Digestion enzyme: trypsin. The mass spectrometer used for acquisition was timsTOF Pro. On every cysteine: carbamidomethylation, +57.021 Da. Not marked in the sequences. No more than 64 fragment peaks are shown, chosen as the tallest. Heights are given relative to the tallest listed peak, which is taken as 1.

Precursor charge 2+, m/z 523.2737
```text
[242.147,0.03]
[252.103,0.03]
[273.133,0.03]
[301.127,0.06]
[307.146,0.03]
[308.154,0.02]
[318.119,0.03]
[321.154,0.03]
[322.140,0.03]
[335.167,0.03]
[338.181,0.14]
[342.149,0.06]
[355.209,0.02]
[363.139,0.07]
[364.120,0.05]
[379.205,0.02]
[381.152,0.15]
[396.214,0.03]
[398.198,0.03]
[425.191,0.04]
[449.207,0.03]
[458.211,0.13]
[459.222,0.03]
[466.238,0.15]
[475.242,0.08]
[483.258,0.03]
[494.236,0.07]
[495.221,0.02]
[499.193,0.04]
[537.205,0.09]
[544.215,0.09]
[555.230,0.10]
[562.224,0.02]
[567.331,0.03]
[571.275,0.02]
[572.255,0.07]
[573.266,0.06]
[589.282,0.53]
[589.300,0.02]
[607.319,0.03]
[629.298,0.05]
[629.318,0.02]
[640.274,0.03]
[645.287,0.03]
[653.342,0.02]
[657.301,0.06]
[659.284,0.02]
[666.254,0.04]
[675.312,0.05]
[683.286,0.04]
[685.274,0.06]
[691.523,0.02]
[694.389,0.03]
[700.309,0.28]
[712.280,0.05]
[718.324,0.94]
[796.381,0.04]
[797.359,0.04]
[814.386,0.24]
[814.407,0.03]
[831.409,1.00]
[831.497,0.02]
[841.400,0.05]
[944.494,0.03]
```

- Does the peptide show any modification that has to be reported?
  No.

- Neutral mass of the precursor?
  The value is 1044.533 Da, the product of (m/z − 1.00728) and 2.

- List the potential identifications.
  TLLENHYR [confident]

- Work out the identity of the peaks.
  int HY-CO 273.133 | int HY 301.127 | y2-NH3+ 321.154 | y2+ 338.181 | int ENH-H2O 363.139 | int ENH 381.152 | y3-NH3+ 458.211 | y3+ 475.242 | int LENH 494.236 | int ENHY 544.215 | y4-H2O+ 571.275 | y4-NH3+ 572.255 | y4+ 589.282 | y5-H2O+ 700.309 | y5+ 718.324 | y6-NH3+ 814.386 | y6+ 831.409 | y7+ 944.494

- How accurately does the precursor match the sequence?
  A theoretical m/z of 523.2749 puts the error at -2.3 ppm.

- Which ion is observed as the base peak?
  The m/z 831.409 peak is y6+, meaning the last 6 residues (LENHYR), charge 1+.

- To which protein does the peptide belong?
  Complement C3-like (LOC110514149, A0A8K9XYJ8, Oncorhynchus mykiss), residues 716 to 723 (not unique: other genes encoding it, 2).

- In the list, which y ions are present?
  y2, y3, y4, y5, y6 and y7.